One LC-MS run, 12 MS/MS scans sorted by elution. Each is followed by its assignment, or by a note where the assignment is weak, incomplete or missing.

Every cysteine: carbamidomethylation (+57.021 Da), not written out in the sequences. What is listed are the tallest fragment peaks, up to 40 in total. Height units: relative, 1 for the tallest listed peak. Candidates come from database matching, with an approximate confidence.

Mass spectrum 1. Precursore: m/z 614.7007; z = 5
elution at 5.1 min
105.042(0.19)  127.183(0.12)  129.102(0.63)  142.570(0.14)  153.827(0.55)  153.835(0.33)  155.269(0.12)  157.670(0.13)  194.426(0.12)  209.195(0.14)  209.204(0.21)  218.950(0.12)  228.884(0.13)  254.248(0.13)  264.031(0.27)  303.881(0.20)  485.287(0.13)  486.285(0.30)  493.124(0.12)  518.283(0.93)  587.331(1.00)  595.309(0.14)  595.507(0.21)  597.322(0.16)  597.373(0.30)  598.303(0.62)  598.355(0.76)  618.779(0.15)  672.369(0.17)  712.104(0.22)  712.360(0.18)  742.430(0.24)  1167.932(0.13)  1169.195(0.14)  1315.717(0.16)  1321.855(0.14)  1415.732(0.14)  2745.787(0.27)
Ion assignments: none made
Candidate: unassigned

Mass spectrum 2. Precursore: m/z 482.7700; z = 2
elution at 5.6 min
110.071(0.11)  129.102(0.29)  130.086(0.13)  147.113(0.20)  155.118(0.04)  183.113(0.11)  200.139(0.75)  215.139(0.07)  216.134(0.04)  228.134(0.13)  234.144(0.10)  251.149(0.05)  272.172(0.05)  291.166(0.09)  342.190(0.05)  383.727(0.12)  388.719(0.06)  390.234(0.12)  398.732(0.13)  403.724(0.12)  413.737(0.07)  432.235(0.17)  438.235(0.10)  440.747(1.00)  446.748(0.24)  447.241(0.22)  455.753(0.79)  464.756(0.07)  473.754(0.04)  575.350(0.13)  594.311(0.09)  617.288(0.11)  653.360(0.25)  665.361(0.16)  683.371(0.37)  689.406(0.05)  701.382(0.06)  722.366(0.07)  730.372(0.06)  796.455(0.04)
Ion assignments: none made
Candidate: none found

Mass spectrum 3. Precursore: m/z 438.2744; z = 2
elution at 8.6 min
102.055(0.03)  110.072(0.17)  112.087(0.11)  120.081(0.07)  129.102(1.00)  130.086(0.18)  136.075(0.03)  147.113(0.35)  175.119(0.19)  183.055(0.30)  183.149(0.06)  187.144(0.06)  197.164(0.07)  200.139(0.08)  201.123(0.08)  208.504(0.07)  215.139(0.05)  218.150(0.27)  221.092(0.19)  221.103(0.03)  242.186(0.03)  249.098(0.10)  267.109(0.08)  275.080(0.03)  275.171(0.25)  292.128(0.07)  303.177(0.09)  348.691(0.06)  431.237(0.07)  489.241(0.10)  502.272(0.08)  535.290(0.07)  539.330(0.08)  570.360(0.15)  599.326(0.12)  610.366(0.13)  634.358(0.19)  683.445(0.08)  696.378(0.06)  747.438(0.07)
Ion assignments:
129.102: y1-H2O
147.113: y1
275.171: y2
634.358: y5
130.086: y1-NH3
570.360: y5-CH4SO
683.445: y6-CH4SO
747.438: y6
535.290: y4
242.186: b2
Candidate: KLVLM[+15.9949]QK
Match probability: 0.85

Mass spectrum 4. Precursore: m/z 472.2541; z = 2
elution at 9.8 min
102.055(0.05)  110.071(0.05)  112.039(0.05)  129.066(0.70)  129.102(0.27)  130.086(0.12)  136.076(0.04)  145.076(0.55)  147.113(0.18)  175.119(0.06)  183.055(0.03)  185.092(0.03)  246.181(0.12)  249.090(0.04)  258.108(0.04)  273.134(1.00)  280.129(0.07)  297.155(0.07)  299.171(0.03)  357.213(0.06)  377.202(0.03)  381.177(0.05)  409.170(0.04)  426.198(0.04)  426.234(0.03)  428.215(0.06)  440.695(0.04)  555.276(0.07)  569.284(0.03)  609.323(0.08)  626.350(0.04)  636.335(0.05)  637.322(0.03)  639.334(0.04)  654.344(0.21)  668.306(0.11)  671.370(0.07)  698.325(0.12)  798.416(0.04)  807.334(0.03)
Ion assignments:
129.102: y1-H2O
147.113: y1
246.181: y2
698.325: b6
130.086: y1-NH3
357.213: y3-H2O
110.071: immonium H
102.055: immonium E
569.284: b5
Candidate: GLFNHEVK
Match probability: 0.60

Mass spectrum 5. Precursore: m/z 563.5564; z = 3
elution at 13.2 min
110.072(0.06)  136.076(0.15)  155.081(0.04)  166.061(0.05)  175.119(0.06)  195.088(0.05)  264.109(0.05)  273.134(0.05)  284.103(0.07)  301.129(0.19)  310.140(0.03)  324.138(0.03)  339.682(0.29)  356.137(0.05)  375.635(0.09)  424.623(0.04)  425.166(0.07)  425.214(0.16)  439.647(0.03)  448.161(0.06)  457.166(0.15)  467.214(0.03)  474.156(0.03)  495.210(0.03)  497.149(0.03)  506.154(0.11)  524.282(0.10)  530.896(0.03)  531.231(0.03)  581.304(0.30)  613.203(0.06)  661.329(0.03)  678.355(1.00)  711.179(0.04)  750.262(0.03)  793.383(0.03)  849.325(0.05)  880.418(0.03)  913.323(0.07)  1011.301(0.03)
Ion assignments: none made
Candidate: unknown

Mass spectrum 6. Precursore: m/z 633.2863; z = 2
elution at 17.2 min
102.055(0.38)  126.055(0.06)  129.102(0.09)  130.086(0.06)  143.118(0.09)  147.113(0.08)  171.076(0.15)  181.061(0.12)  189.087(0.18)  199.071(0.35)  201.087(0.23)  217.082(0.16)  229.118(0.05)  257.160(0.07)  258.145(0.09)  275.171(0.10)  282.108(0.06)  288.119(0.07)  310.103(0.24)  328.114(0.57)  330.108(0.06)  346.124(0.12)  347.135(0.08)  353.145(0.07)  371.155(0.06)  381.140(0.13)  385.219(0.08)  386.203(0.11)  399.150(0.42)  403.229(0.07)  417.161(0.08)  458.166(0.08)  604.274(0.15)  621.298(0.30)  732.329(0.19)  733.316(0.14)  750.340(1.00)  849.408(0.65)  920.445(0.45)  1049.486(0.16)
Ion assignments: none made
Candidate: none found

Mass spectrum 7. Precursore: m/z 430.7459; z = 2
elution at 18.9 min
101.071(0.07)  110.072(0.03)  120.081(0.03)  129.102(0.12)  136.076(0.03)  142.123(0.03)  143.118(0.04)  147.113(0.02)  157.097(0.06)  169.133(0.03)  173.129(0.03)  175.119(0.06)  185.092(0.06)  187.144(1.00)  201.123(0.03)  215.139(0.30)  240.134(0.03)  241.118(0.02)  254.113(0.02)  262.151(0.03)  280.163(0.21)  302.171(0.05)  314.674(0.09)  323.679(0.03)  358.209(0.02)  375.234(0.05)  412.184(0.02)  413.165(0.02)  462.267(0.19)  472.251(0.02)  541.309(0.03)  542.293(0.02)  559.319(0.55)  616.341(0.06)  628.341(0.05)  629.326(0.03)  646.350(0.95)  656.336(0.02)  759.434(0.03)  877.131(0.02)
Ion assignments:
187.144: a2
646.350: y6
559.319: y5
215.139: b2
280.163: y5^2
129.102: y1-H2O
314.674: y6-H2O^2
101.071: immonium Q
628.341: y6-H2O
302.171: b3
629.326: y6-NH3
323.679: y6^2
201.123: int. IS
759.434: y7
173.129: int. IS-CO
542.293: y5-NH3
147.113: y1
Candidate: TISQAVNK
Match probability: 0.60

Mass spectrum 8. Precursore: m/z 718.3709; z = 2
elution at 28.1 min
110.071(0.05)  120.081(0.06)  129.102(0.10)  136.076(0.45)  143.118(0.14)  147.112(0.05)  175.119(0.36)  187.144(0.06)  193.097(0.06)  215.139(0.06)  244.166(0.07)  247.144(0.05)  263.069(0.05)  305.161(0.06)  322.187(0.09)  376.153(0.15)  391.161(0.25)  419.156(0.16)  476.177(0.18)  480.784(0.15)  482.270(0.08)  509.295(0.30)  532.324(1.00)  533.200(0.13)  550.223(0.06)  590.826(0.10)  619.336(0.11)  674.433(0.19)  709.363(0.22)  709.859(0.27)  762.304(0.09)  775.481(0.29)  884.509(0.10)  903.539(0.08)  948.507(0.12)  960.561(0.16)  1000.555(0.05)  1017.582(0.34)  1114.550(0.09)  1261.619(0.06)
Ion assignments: none made
Candidate: no peptide assigned

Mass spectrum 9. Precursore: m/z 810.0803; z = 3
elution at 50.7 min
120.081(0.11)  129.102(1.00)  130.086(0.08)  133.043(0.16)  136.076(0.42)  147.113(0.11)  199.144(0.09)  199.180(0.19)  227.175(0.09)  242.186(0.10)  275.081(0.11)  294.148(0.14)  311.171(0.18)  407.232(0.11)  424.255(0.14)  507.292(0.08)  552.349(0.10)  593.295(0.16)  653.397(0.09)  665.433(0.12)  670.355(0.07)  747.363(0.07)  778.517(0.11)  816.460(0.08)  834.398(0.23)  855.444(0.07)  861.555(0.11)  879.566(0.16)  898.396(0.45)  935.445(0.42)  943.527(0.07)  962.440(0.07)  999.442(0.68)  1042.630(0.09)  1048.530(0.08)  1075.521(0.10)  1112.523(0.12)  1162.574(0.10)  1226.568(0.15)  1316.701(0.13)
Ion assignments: none made
Candidate: not identified

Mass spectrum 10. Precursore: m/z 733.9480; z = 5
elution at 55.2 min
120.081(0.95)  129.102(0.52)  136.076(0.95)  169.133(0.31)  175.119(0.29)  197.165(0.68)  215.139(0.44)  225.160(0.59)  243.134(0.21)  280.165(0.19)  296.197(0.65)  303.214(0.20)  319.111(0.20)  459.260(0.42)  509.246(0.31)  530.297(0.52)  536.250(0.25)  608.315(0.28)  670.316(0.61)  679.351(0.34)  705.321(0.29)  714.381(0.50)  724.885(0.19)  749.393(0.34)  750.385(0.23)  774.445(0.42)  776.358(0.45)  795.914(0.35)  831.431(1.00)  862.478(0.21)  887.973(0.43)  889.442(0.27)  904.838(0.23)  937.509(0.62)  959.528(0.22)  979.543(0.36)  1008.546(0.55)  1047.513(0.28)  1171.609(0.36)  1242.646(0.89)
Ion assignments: none made
Candidate: no reliable match

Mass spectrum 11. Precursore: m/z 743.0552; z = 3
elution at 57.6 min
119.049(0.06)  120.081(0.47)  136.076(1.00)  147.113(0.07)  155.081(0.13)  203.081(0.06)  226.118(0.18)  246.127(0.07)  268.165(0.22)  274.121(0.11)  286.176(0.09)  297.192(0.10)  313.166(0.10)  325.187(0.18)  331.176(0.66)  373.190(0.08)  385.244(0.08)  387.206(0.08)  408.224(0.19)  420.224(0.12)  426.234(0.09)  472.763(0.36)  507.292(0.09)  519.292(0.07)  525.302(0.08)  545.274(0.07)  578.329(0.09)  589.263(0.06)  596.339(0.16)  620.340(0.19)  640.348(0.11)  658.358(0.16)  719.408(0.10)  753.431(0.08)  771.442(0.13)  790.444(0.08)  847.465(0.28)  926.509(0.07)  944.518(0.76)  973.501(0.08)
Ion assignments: none made
Candidate: no confident match

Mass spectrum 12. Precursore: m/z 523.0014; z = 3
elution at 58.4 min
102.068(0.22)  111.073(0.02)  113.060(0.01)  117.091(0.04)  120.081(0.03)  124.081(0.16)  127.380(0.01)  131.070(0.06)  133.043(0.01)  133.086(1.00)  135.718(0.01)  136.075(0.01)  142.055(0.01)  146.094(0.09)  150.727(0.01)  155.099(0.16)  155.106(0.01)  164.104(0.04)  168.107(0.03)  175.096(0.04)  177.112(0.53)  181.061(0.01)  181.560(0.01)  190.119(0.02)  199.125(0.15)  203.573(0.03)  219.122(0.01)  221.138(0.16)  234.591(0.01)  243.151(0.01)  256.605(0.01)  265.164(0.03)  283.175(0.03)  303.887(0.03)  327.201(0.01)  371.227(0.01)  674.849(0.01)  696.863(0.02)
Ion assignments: none made
Candidate: no peptide assigned

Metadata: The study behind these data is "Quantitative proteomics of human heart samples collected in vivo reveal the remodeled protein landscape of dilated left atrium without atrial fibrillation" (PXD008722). This one is from Homo sapiens. Experimental condition: material: right atrium biopsy; clinical group: mitral valve regurgitation; fraction: 6. The protease used was trypsin. Note that the data were acquired on Q Exactive with HCD fragmentation.